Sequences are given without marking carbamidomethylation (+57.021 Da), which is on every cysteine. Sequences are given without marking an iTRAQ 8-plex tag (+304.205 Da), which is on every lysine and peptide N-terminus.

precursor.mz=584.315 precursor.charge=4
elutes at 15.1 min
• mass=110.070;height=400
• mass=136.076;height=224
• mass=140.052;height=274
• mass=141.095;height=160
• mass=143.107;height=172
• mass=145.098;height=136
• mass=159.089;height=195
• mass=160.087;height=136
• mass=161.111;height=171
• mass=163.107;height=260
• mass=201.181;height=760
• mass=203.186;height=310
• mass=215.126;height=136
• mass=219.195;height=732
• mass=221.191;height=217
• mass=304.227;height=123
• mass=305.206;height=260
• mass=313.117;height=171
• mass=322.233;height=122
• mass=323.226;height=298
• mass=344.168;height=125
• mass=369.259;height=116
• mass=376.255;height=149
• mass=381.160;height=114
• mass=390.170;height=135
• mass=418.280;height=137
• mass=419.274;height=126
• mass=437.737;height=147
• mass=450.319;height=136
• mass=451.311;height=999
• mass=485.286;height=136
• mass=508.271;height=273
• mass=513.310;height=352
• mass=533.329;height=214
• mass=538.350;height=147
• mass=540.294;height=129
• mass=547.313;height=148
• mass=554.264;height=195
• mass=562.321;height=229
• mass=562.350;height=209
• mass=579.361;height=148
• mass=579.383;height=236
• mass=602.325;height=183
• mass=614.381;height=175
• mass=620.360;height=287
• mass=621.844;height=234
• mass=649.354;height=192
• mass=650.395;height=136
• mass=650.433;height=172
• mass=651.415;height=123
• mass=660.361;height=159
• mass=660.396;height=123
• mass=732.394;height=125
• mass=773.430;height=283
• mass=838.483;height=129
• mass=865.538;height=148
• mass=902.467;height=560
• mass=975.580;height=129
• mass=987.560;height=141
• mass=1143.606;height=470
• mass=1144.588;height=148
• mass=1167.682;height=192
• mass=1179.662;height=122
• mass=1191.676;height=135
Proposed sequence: AHLM[Oxidation]EIQVNGGTIAQK
Match confidence: possible
Competing matches: AHIM[Oxidation]EIQVNGGTIAQK, possible
The I/L forms fit the peaks equally well.
Neutral mass: 2333.231 Da
Peak annotations for the leading candidate:
| m/z | ion |
|---|---|
| 110.07 | Imm-H |
| 376.26 | b1 |
| 390.17 | internal LM[Oxidation]E |
| 451.31 | y1 |
| 508.27 | b6++ |
| 513.31 | b2 |
| 562.35 | y2-NH3 |
| 579.38 | y2 |
| 621.84 | b8++ |
| 650.40 | y3 |
| 660.40 | y10++ |
| 773.43 | b4 |
| 902.47 | b5 |
| 1143.61 | b7 |
| 1191.68 | y9 |

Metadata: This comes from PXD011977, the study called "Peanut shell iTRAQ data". The sample originates from Arachis hypogaea. Protease: trypsin. The peptides were measured on TripleTOF 5600.